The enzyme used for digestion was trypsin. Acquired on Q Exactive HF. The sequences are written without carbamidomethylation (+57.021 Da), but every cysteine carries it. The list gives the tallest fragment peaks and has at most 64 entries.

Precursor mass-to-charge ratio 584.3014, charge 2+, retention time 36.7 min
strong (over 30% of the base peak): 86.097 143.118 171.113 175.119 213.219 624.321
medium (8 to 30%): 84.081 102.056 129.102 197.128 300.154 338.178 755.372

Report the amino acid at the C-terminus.
Arginine [R].

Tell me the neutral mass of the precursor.
M = (m/z − 1.00728) × 2 = 1166.588 Da.

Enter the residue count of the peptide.
10 residues long.

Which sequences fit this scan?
{"GLEIMPHQSR": 0.99}

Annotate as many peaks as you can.
86.097 Imm-L/I; 102.056 Imm-E; 143.118 a2; 171.113 b2; 175.119 y1; 300.154 b3; 624.321 y5

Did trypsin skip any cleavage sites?
No, none.